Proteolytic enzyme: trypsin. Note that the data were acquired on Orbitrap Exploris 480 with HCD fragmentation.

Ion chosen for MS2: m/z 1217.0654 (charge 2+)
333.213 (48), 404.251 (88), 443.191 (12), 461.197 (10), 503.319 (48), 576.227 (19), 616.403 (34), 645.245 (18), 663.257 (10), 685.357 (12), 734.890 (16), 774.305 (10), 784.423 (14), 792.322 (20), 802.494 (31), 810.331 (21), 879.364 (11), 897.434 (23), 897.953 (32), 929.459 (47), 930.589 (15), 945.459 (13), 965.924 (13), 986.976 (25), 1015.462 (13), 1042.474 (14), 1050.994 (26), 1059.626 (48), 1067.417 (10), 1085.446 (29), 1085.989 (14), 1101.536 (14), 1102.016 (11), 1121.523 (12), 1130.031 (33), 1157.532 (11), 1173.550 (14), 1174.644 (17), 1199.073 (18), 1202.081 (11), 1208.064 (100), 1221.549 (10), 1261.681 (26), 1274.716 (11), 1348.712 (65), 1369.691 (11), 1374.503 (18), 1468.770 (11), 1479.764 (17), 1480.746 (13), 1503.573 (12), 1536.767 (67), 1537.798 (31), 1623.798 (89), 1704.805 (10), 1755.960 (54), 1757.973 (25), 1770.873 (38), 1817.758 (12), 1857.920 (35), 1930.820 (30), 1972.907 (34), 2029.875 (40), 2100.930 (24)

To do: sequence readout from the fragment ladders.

Precursor neutral mass is 2432.116 Da (m/z 1217.0654, charge state 2+).

y series, C-terminal residue first, counted from water plus a proton (19.018):
y ion 333.213: +314.195 = a gap, left open
y ion 404.251: +71.038 = A
y ion 503.319: +99.068 = V
y ion 616.403: +113.084 = L/I
y ion 802.494: +186.091 = W
y ion 930.589: +128.095 = K
y ion 1059.626: +129.037 = E
y ion 1174.644: +115.018 = D
y ion 1261.681: +87.037 = S
y ion 1348.712: +87.031 = S
y ion 1479.764: +131.052 = M
y ion 1536.767: +57.003 = G
y ion 1623.798: +87.031 = S
y ion 1770.873: +147.075 = F
y ion 1857.920: +87.047 = S
Taking the last y ion from MH+ leaves 575.20 = a gap, left open

The b series is read from the N-terminus and starts from a proton (1.007):
b ion 461.197: +460.190 = a gap, left open
b ion 576.227: +115.030 = D
b ion 663.257: +87.030 = S
b ion 810.331: +147.074 = F
b ion 1374.503: +564.172 = a gap, left open
b ion 1930.820: +556.317 = a gap, left open
b ion 2029.875: +99.055 = V
b ion 2100.930: +71.055 = A
Subtracting water and the last b ion from MH+: 314.18 = a gap that fits K + W (order open)

Reading, N- to C-terminus: [gap 460.190]DSFSGMSSDEKWLVA[gap 314.195] (unresolved stretches are given as masses). Mass does not tell L from I, so L stands for either.

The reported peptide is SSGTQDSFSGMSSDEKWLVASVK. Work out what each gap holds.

Gap 460.190 -> SSGTQ (460.192)
Gap 314.195 -> SVK (314.195)
The whole peptide comes to 2432.117 Da, against 2432.116 measured.

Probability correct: 0.99
Fragment assignments: 333.21 [y3], 404.25 [y4], 443.19 [b5-18], 461.20 [b5], 503.32 [y5], 576.23 [b6], 616.40 [y6], 645.25 [b7-18], 663.26 [b7], 792.32 [b8-18], 802.49 [y7], 810.33 [b8], 879.36 [b9-18], 929.46 [y17^2], 930.59 [y8], 965.92 [b18^2], 986.98 [y18^2], 1015.46 [b19^2], 1042.47 [y19-17^2], 1050.99 [y19^2], 1059.63 [y9], 1067.42 [b11-18], 1101.54 [y20^2], 1121.52 [y21-17^2], 1130.03 [y21^2], 1173.55 [y22^2], 1174.64 [y10], 1208.06 [precursor-18^2], 1261.68 [y11], 1348.71 [y12], 1374.50 [b14], 1479.76 [y13], 1503.57 [b15], 1536.77 [y14], 1623.80 [y15], 1770.87 [y16], 1817.76 [b17], 1857.92 [y17], 1930.82 [b18], 1972.91 [y18], 2029.88 [b19], 2100.93 [b20]